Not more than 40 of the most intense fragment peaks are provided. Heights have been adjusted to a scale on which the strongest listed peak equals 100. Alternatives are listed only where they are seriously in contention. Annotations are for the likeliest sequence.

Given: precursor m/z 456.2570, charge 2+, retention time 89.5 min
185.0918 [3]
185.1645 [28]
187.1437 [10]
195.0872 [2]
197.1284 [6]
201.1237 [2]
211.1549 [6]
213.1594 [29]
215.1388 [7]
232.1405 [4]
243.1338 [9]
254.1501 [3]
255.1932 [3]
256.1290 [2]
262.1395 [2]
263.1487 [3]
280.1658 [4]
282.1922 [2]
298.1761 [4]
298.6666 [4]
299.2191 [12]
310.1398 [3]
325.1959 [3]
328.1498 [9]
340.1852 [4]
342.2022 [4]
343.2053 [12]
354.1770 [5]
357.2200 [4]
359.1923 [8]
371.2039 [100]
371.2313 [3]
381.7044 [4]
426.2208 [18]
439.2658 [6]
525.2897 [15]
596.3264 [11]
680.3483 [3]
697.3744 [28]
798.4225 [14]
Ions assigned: 697.37 y7 | 426.22 y4 | 525.29 y5 | 798.42 y8 | 596.33 y6 | 187.14 a2 | 215.14 b2 | 197.13 b2-H2O | 298.18 b3-H2O | 298.67 y6²⁺ | 340.19 y7-H2O²⁺ | 232.14 y2 | 263.15 y5²⁺ | 680.35 y7-NH3
Likeliest peptide: ITTAVGHGR 0.99
Modifications: none; Elemental formula: C38H66N14O12; Theoretical neutral mass: 910.4985 Da; Precursor mass error: +1.1 ppm; Bond coverage: 6 of 8

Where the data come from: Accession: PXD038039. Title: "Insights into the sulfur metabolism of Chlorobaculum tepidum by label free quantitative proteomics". Biological source: Chlorobaculum tepidum TLS. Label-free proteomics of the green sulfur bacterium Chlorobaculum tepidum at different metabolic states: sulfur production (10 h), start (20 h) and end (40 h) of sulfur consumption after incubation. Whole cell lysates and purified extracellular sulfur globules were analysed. Sample conditions: material: whole cell lysate; time: 40 hours post incubation. Protein cleavage by trypsin. Peptide fragmentation: HCD.